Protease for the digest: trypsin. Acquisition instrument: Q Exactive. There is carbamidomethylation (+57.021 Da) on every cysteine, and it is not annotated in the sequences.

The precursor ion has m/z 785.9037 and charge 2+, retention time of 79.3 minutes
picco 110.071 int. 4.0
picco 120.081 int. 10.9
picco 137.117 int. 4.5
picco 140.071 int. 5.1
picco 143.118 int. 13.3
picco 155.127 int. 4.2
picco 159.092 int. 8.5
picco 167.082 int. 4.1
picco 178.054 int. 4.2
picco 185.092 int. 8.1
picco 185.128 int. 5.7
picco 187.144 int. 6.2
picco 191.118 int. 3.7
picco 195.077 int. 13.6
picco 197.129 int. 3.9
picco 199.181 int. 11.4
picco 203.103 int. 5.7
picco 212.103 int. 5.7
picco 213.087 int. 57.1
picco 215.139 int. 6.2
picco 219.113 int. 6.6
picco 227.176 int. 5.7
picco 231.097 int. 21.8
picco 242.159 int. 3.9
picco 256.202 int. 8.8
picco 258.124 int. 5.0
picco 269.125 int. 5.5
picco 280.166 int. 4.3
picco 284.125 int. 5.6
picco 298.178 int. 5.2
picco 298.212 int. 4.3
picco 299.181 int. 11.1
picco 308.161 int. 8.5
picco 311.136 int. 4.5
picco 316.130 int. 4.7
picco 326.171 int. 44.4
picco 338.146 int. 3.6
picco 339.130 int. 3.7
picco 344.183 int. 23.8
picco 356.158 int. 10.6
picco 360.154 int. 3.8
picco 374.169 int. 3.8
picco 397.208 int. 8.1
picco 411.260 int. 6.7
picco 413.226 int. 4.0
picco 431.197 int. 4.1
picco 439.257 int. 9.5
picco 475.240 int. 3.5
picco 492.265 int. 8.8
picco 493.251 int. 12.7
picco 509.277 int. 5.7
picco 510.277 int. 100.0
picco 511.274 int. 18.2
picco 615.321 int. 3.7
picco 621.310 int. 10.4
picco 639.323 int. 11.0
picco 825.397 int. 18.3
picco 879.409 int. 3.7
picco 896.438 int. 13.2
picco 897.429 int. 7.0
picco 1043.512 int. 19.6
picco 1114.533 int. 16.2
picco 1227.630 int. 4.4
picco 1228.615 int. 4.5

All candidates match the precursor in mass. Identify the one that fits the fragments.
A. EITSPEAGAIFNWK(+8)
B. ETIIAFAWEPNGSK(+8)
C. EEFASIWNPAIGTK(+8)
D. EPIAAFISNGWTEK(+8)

The answer is B.

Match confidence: 0.99
Explained peaks: y1 155.127; y2 242.159; y3 299.181; y4 413.226; y5 510.277; y6 639.323; y7 825.397; y8 896.438; y9 1043.512; y10 1114.533; y11 1227.630; b2 231.097; b3 344.183; y1-H2O 137.117; y5-H2O 492.265; y5-NH3 493.251; y6-H2O 621.310; y8-NH3 879.409; b2-H2O 213.087; b3-H2O 326.171; b4-H2O 439.257; a2 203.103; int. IA 185.128; int. TI-CO 187.144; int. AF-CO 191.118; int. TI-H2O 197.129; int. II-CO 199.181; int. PN 212.103; int. TI 215.139; int. AF 219.113; int. II 227.176; int. AW 258.124; int. PNG 269.125; int. IIA 298.212; int. WE 316.130; int. PNGS 356.158; imm F 120.081; imm W 159.092